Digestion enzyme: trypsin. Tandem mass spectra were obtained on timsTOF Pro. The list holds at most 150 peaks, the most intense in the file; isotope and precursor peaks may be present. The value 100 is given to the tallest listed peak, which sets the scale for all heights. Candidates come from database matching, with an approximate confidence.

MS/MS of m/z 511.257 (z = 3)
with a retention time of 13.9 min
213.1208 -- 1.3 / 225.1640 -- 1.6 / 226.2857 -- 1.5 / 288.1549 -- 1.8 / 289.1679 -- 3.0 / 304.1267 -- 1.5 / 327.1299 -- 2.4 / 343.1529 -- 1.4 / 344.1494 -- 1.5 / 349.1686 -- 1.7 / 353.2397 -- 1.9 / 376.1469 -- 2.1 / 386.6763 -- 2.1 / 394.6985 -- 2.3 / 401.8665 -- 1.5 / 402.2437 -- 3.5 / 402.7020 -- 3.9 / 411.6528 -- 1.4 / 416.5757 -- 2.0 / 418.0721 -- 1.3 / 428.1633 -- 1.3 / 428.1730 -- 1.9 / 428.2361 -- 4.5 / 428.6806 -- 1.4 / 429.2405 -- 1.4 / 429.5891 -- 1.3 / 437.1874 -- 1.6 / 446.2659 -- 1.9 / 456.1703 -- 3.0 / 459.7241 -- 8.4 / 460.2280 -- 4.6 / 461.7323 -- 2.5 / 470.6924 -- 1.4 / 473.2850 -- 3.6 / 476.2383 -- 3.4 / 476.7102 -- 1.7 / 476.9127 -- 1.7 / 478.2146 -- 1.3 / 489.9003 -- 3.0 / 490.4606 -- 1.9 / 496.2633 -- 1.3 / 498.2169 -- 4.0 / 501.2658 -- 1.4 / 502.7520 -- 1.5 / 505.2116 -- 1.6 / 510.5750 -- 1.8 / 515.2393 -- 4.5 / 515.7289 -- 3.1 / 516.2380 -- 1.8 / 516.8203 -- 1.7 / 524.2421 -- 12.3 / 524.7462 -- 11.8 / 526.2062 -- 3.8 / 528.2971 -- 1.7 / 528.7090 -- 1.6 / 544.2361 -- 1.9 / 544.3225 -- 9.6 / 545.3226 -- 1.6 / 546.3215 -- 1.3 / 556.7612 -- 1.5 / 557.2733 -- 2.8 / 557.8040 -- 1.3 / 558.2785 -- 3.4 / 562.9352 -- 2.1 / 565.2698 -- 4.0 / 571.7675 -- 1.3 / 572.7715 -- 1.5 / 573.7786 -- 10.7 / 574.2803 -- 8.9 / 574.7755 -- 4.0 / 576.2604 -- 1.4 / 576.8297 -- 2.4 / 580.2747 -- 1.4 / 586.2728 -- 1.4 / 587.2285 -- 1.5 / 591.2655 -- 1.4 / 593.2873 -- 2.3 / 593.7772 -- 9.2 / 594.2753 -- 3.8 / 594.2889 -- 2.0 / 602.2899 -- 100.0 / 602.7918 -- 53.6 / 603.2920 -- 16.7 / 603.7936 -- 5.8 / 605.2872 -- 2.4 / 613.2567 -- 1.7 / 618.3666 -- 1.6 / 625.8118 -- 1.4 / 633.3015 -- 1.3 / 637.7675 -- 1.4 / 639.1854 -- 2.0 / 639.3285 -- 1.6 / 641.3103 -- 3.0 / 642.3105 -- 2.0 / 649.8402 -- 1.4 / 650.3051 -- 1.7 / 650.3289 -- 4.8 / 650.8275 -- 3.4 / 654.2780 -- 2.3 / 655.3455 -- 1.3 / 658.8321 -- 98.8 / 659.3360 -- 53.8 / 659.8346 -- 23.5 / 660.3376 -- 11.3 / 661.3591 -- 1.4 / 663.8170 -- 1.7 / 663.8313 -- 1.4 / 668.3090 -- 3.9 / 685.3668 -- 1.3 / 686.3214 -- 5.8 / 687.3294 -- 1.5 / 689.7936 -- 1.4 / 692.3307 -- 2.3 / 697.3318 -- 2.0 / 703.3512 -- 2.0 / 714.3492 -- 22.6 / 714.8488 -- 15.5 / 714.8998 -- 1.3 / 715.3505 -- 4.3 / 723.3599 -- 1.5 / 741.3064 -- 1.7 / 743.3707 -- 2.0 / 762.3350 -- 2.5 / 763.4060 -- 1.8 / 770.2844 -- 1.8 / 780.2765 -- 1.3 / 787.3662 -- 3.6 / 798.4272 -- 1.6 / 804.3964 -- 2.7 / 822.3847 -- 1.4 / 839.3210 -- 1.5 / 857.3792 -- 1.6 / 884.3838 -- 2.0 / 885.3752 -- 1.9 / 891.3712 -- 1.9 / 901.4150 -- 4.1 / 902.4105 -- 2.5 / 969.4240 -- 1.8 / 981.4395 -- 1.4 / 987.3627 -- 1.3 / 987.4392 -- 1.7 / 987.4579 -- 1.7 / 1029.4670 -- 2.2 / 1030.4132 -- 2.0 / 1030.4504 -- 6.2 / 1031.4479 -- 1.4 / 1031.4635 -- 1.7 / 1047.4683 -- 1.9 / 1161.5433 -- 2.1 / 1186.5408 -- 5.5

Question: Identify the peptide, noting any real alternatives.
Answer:
  SQIGVENTEENRR [confident, 99%]

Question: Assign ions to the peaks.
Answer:
402.7020 → y6 2+
428.2361 → y3-NH3
429.2405 → y3-NH3 M+1
459.7241 → y7 2+
460.2280 → y7 2+ M+1
515.2393 → y8-H2O 2+
515.7289 → y8-NH3 2+
524.2421 → y8 2+
524.7462 → y8 2+ M+1
565.2698 → y9-NH3 2+
573.7786 → y9 2+
574.2803 → y9 2+ M+1
593.2873 → y10-H2O 2+
593.7772 → y10-NH3 2+
594.2753 → y10-NH3 2+ M+1
602.2899 → y10 2+
602.7918 → y10 2+ M+1
603.2920 → y10 2+ M+2
603.7936 → y10 2+ M+3
658.8321 → y11 2+
659.3360 → y11 2+ M+1
659.8346 → y11 2+ M+2
660.3376 → y11 2+ M+3
686.3214 → y5-NH3
687.3294 → y5-NH3 M+1
703.3512 → y5
714.3492 → y12-NH3 2+
714.8488 → y12-NH3 2+ M+1
715.3505 → y12-NH3 2+ M+2
787.3662 → y6-NH3
804.3964 → y6
901.4150 → y7-NH3
902.4105 → y7-NH3 M+1
1029.4670 → y8-H2O
1030.4504 → y8-NH3
1031.4479 → y8-NH3 M+1
1186.5408 → y10-NH3